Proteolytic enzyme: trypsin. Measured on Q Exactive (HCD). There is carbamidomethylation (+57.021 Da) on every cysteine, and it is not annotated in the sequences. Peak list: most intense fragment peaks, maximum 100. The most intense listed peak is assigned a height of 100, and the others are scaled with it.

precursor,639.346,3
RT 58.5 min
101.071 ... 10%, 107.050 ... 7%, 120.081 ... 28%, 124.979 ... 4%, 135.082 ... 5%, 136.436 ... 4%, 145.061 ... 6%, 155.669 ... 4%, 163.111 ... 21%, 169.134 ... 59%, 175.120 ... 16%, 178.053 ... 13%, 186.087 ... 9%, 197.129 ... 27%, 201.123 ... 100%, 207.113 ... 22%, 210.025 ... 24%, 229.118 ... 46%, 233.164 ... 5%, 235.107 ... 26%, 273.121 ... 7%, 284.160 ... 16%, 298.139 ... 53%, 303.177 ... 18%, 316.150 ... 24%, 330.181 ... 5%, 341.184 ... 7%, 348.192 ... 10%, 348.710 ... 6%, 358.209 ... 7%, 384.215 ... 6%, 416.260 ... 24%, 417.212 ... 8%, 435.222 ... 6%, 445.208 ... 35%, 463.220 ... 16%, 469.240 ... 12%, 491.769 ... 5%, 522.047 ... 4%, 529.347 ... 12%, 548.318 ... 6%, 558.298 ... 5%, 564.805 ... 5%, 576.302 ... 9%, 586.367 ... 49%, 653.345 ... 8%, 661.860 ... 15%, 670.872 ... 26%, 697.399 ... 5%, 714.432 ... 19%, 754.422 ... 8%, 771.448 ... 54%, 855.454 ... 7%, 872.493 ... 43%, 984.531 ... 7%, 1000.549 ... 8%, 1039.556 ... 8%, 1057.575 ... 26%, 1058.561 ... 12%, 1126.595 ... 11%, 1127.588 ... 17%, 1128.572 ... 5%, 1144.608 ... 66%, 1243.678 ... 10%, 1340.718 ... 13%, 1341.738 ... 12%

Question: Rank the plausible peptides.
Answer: DLSFLPVSGQTGQGLLQR [near certain]

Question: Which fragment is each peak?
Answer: 101.071: imm(Q) | 120.081: imm(F) | 145.061: internal-SG | 169.134: internal-PV-CO | 175.120: y1 | 186.087: internal-GQ | 197.129: internal-PV | 201.123: a2 | 207.113: internal-SF-CO | 229.118: b2 | 235.107: internal-SF | 273.121: internal-SGQ | 284.160: internal-PVS | 298.139: b3-H2O | 303.177: y2 | 316.150: b3 | 330.181: internal-LSF-H2O | 341.184: internal-PVSG | 348.192: internal-LSF | 416.260: y3 | 435.222: a4 | 445.208: b4-H2O | 463.220: b4 | 469.240: internal-PVSGQ | 491.769: y9-H2O++ | 529.347: y4 | 558.298: b5-H2O | 576.302: b5 | 586.367: y5 | 661.860: y13-H2O++ | 670.872: y13++ | 697.399: y6-NH3 | 714.432: y6 | 754.422: b7-H2O | 771.448: y7 | 872.493: y8 | 1000.549: y9 | 1039.556: y10-H2O | 1057.575: y10 | 1126.595: y11-H2O | 1127.588: b11-H2O | 1128.572: b11-NH3 | 1144.608: y11 | 1243.678: y12 | 1340.718: y13

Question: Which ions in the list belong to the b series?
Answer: b2, b3, b4 and b5.

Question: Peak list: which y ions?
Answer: y1, y2, y3, y4, y5, y6, y7, y8, y9, y10, y11, y12 and y13.